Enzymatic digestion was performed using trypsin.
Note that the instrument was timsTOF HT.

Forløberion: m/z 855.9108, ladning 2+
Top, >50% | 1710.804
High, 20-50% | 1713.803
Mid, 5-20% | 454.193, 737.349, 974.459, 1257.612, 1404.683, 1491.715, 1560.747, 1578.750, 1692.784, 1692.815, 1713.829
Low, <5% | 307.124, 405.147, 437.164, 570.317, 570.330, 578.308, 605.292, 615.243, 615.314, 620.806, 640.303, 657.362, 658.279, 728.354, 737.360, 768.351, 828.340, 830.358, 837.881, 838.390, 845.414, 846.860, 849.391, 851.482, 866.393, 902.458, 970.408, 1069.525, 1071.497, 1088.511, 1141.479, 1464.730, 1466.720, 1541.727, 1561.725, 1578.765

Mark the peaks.
y3 +SSN (307.12), y4 +F (454.19), y6 +SV (640.30), y7 +P (737.35), y8 +E (866.39), y11 +SGM (1141.48), b6 (570.33), b7 +S (657.36), b9 +GM (845.41), b10 +E (974.46), b11 +P (1071.50), b13 +SV (1257.61), b14 +F (1404.68), b15 +S (1491.72), b16 +S (1578.75), y4-NH3 (437.16), b13-NH3^2+ (620.81), b15-H2O^2+ (737.36), b16-H2O (1560.75), b16-NH3 (1561.73), prec (1710.80), int(PSVFSS) (605.29)

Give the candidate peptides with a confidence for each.
1) TSKPGVSGMEPSVFSSN [firm]

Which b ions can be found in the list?
b6, b7, b9, b10, b11, b13, b14, b15 and b16.

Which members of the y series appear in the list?
y3, y4, y6, y7, y8 and y11.

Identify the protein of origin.
Uncharacterized protein (A0A6M4B9T0, Pseudomonas phage), residues 607 to 623.